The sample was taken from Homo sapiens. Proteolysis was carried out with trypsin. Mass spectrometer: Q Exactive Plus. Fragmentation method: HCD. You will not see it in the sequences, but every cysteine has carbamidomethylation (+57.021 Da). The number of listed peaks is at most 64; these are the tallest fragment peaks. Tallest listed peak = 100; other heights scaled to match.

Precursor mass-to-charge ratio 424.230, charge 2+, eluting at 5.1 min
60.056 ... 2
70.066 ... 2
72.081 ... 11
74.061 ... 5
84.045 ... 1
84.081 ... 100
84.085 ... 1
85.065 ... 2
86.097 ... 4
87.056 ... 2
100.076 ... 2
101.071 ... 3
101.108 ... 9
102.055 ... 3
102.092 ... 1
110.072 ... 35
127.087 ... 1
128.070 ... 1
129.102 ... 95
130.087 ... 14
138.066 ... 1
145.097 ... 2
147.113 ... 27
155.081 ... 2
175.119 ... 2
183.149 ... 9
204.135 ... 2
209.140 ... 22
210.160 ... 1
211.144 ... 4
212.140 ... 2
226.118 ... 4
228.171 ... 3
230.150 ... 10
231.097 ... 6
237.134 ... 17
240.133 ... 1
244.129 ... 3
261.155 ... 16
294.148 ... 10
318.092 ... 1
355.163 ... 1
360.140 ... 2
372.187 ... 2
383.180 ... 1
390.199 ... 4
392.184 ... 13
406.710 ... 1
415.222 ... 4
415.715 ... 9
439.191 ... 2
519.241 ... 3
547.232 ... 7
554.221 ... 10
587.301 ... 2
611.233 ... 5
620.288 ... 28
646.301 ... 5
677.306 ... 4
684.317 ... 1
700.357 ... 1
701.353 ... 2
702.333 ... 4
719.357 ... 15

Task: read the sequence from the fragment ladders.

The precursor is at m/z 424.230, its charge is 2+, and its neutral mass is 846.445 Da.

y series | from C-terminus | start H2O + H+ (19.018):
y1 147.113: +128.095 = K
y2 261.155: +114.042 = N
y3 390.199: +129.044 = E
y4 519.241: +129.042 = E
y5 620.288: +101.047 = T
y6 719.357: +99.069 = V
Taking the last y ion from MH+ leaves 128.10 = K

From a start of one proton (1.007), the b ions read from the N-terminal end:
b2 228.171: +227.164 = a gap, perhaps K + V
b ion 587.301: +359.130 = a gap that this step does not resolve
b ion 701.353: +114.052 = N
Whole peptide (MH+, less water) minus the last b ion: 128.09 = K

The peptide in the match is KVTEENK, at 846.445 Da by calculation.

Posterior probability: 0.99
Identified fragments: 72.081 -> immonium V; 74.061 -> immonium T; 84.045 -> immonium E-H2O; 84.081 -> immonium K-NH3; 87.056 -> immonium N; 101.108 -> a1; 102.055 -> immonium E; 129.102 -> y1-H2O; 130.087 -> y1-NH3; 147.113 -> y1; 210.160 -> b2-H2O; 211.144 -> b2-NH3; 228.171 -> b2; 244.129 -> y2-NH3; 261.155 -> y2; 360.140 -> TEE internal; 372.187 -> y3-H2O; 390.199 -> y3; 415.222 -> precursor-H2O 2+; 415.715 -> precursor-NH3 2+; 519.241 -> y4; 587.301 -> b5; 620.288 -> y5; 684.317 -> b6-NH3; 701.353 -> b6; 702.333 -> y6-NH3; 719.357 -> y6